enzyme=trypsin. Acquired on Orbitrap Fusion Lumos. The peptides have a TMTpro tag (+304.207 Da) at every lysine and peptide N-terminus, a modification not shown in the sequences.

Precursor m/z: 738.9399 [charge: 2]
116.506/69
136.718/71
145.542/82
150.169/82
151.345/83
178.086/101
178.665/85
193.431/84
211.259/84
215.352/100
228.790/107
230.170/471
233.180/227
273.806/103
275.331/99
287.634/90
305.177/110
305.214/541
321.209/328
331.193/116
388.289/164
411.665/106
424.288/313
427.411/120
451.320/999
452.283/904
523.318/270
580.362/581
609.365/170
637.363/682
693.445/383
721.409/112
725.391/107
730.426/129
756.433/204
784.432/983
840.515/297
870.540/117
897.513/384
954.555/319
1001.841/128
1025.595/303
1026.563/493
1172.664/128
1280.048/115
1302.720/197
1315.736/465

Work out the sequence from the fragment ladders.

The precursor ion (m/z 738.9399, charge 2+) has a neutral mass of 1475.865 Da.

y-ion ladder, read starting at the C-terminus, from H2O plus a proton (19.018):
y1 451.320: +432.302 = K(+304.21)
y2 580.362: +129.042 = E
y3 693.445: +113.083 = L/I
y4 840.515: +147.070 = F
y5 954.555: +114.040 = N
y6 1025.595: +71.040 = A
The last y ion falls 451.28 short of MH+, which corresponds to F with the terminal +304.21

b series | from N-terminus | start H+ (1.007):
b1 452.283: +451.276 = F with the terminal +304.21
b2 523.318: +71.035 = A
b3 637.363: +114.045 = N
b4 784.432: +147.069 = F
b5 897.513: +113.081 = L/I
b6 1026.563: +129.050 = E
From the final b ion to the full peptide (MH+, water subtracted): 432.30 = K(+304.21)

Match = FANFIEK, mass (calc.) = 1475.863 Da. The steps do not tell L from I, so the letters chosen there are not shown by the ladders.

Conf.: very high, 99%
Assignments: 451.320 is y1; 784.432 is b4; 452.283 is b1; 637.363 is b3; 580.362 is y2; 305.214 is intact tag; 1026.563 is b6; 897.513 is b5; 693.445 is y3; 954.555 is y5; 424.288 is a1; 1025.595 is y6; 840.515 is y4; 523.318 is b2; 756.433 is a4; 609.365 is a3; 730.426 is parent-17^2